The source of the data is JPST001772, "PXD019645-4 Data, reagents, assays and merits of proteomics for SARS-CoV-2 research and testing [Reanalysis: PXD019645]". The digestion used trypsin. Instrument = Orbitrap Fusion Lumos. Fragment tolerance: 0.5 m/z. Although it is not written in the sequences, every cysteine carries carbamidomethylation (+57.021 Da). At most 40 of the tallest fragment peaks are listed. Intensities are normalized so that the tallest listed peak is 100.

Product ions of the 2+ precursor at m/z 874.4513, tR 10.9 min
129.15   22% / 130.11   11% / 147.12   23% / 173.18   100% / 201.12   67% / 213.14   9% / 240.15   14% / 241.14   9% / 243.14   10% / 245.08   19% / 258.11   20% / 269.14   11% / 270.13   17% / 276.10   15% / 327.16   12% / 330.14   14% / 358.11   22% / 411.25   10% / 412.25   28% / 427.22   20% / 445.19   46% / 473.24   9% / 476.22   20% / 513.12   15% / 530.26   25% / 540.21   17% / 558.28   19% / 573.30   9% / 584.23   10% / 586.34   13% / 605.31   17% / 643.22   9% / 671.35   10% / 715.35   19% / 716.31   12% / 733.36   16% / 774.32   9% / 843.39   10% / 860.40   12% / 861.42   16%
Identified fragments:
mz,ion
129.15,y1-H2O
147.12,y1
173.18,a2
201.12,b2
258.11,y2-H2O
276.10,y2
330.14,b3
427.22,b4-H2O
445.19,b4
476.22,y4
530.26,a5
540.21,b5-H2O
558.28,b5
605.31,y5
671.35,b6
715.35,y6-H2O
733.36,y6
861.42,y7
Leading candidate: SLEDLLSEKQESLEK - secure, 99%
PTMs: none
Formula: C74H126N18O30
Intensity explained: 63%
Residues whose order the peaks leave open: S1-L2, S7-E8, S12-L13